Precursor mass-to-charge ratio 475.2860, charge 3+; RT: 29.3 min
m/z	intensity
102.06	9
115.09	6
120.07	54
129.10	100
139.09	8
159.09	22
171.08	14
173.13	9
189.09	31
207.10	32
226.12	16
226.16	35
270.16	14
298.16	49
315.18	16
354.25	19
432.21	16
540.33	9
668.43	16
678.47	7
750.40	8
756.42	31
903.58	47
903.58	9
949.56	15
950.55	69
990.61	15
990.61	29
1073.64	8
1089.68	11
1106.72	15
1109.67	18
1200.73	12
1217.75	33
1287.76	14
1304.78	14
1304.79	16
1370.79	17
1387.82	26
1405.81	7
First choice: KWPKKPKVPQST, confident, 99%
Formula: C67H110N18O16
Calculated mass: 1422.8347 Da
Mass error: +1.0 ppm
Bond coverage: 6 of 11
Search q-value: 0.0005
Source protein: Ribosomal L1 domain-containing protein 1 (RSL1D1, O76021)
Organism: Homo sapiens
Measured neutral mass: 1422.836 Da
Peak annotations: 120.07 (y1), 207.10 (y2), 432.21 (y4), 756.42 (y7), 1109.67 (y10), 315.18 (b2), 540.33 (b4), 668.43 (b5), 1217.75 (b10), 1304.78 (b11), 102.06 (y1-H2O), 189.09 (y2-H2O), 298.16 (b2-NH3), 1200.73 (b10-NH3), 1287.76 (b11-NH3), 226.12 (int PQ), 226.16 (int PK), 354.25 (int PKK), 678.47 (int PKKPKV), 159.09 (imm. W)

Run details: The sample was sourced from Homo sapiens. Sample conditions: material: lung tumor tissue; clinical group: non-small cell lung carcinoma; extract: MHC class I immunoprecipitation (W6/32), eluted peptides. No protease was used to prepare these peptides. The peptides were measured on orbitrap.